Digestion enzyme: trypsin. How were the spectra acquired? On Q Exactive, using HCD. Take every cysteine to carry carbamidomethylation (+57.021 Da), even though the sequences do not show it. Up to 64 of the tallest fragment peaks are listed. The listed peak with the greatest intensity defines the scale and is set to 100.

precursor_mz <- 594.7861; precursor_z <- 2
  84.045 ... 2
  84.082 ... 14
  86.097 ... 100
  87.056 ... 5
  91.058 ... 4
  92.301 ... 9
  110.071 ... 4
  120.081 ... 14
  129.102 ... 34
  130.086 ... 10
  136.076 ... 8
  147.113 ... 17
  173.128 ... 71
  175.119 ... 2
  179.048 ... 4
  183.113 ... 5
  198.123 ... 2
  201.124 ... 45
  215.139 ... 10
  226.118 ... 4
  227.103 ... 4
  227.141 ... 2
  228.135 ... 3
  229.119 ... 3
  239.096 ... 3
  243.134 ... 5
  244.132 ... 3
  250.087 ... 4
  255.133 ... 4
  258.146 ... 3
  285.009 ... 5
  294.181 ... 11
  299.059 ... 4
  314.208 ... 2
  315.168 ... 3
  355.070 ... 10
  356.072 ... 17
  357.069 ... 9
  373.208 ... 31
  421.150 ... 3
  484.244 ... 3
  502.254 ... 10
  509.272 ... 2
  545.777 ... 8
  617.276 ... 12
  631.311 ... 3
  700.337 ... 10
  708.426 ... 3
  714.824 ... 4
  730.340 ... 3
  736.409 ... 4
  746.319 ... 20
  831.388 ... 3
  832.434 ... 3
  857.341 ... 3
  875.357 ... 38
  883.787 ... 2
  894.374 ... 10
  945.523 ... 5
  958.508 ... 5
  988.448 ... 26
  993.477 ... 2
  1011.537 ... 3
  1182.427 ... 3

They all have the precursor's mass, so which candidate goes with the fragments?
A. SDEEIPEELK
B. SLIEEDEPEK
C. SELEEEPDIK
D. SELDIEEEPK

B (SLIEEDEPEK). b and y ions that find a matching peak: 1 for A, 9 for B, 1 for C and 3 for D.

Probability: 0.99
Assignments: E-H2O immonium at 84.045, K-NH3 immonium at 84.082, L/I immonium at 86.097, y1-H2O at 129.102, y1-NH3 at 130.086, y1 at 147.113, a2 at 173.128, b2-H2O at 183.113, b2 at 201.124, int(IE-CO) at 215.139, int(EP) at 227.103, int(IE) at 243.134, y2-H2O at 258.146, b3 at 314.208, y3 at 373.208, y4-H2O at 484.244, y4 at 502.254, y5 at 617.276, y6 at 746.319, y7 at 875.357, y8 at 988.448